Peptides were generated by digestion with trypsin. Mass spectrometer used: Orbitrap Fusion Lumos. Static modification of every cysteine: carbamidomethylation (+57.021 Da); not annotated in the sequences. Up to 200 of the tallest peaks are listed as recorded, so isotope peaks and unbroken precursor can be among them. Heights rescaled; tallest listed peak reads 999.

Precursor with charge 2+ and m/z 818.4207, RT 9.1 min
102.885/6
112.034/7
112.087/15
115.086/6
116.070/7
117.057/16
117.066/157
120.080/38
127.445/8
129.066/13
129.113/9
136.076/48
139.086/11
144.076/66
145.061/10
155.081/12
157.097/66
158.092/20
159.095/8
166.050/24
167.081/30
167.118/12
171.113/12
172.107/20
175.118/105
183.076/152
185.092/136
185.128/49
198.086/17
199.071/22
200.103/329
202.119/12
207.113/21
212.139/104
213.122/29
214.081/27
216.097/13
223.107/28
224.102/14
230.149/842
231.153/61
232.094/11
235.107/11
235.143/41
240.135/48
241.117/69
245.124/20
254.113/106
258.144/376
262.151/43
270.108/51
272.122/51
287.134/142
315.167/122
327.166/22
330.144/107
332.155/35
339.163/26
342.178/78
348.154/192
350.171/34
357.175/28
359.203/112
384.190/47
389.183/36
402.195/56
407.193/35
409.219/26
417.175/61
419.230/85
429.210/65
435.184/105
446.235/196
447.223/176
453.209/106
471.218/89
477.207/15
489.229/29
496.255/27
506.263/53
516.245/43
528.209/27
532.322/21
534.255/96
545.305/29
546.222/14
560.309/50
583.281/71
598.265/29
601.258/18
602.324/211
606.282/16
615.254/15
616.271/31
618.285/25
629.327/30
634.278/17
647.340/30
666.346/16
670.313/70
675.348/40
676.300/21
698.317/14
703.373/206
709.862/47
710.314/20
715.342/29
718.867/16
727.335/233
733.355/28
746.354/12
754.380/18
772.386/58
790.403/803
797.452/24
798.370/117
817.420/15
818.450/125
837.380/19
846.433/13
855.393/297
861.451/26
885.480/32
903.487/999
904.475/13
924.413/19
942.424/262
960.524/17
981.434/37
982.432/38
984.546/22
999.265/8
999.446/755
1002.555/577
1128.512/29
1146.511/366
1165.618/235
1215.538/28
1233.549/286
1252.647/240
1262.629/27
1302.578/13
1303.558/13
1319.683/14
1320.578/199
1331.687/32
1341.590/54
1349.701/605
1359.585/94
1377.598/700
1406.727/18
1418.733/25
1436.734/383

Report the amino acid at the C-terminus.
Arginine (R)

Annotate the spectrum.
112.087: R-NH3 immonium
129.113: R immonium
136.076: Y immonium
157.097: internal-GV
158.092: y1-NH3
167.081: internal-SP-H2O
172.107: a2
175.118: y1
183.076: b2-NH3
185.092: internal-SP
198.086: internal-QS-H2O
200.103: b2
216.097: internal-QS
240.135: internal-TGV-H2O
245.124: y2-NH3
254.113: internal-SPS-H2O
258.144: internal-TGV
262.151: y2
270.108: b3-NH3
272.122: internal-SPS
287.134: b3
330.144: internal-PSY-H2O
342.178: y3-NH3
348.154: internal-PSY
350.171: internal-SYV
359.203: y3
384.190: b4
429.210: y4-NH3
435.184: internal-SPSY
446.235: y4
447.223: internal-PSYV
453.209: b5-H2O
471.218: b5
545.305: y5
560.309: internal-PSYVI
602.324: y6
606.282: a6
616.271: b6-H2O
634.278: b6
647.340: internal-PSYVIS
666.346: y13-H2O(2+)
675.348: y13(2+)
703.373: y7
709.862: y14-H2O(2+)
715.342: b7-H2O
718.867: y14(2+)
733.355: b7
772.386: y8-H2O
790.403: y8
846.433: b8
885.480: y9-H2O
903.487: y9
984.546: y10-H2O
1002.555: y10
1165.618: y11
1252.647: y12
1331.687: y13-H2O
1349.701: y13
1418.733: y14-H2O
1436.734: y14

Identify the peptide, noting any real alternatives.
AQSPSYVISTGVSPSR - almost certain

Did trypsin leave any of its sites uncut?
No site was missed.